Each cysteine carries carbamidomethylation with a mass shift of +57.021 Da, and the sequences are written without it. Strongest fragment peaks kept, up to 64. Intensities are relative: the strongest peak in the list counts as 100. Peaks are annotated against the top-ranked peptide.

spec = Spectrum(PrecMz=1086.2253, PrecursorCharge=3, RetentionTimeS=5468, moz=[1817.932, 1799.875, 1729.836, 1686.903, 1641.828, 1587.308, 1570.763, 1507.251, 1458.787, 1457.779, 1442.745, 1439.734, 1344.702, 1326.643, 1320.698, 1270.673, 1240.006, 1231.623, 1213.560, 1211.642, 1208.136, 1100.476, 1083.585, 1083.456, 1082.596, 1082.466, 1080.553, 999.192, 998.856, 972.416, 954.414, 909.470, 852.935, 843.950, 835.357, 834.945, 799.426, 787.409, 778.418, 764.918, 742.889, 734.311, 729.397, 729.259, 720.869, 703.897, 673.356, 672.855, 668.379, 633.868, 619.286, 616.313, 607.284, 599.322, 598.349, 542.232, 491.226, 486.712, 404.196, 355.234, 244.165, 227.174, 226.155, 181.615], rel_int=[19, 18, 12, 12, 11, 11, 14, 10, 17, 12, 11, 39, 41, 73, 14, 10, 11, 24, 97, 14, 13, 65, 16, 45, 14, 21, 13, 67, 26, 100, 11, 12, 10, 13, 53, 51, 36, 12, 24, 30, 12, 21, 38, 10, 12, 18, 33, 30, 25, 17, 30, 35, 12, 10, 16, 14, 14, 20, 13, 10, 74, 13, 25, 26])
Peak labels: 226.155 y2-H2O | 227.174 internal-LI | 244.165 y2 | 355.234 internal-LIQ | 404.196 y3 | 486.712 y8++ | 491.226 y4 | 542.232 y9-NH3++ | 607.284 y10++ | 616.313 b11++ | 619.286 y5 | 672.855 b12++ | 673.356 b12++ M+1 | 729.397 b13++ | 734.311 y6 | 764.918 b14++ | 799.426 b15-H2O++ | 834.945 b16-H2O++ | 835.357 y7 | 843.950 b16++ | 909.470 b17++ | 954.414 y8-H2O | 972.416 y8 | 998.856 y27+++ | 999.192 y27+++ M+1 | 1080.553 prec-NH3+++ | 1082.466 y9-H2O | 1083.456 y9-NH3 | 1100.476 y9 | 1213.560 y10 | 1231.623 b11 | 1326.643 y11 | 1344.702 b12 | 1439.734 y12 | 1457.779 b13 | 1458.787 b13 M+1 | 1507.251 b27++ | 1570.763 y13 | 1686.903 b16 | 1799.875 y16 | 1817.932 b17
Matches:
1) FDPVNFVRQGALIASAMILIQHTDQSCPK (confident)
PTMs: only the fixed ones; Mass error: +0.2 ppm; Cleavages seen: 17 of 28; Protein: 26S proteasome non-ATPase regulatory subunit 1 (Rpn2, Q9V3P6); Taxon: Drosophila melanogaster; Observed mass: 3255.654 Da; Order taken from the database: F1-D2, P3-A11, S15-A16, P28-K29

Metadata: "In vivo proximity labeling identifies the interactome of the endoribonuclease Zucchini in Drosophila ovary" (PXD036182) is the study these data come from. Sample: Drosophila melanogaster. Enzymatic digestion was performed using trypsin. Fragmentation was carried out by HCD, with Orbitrap Eclipse as the instrument.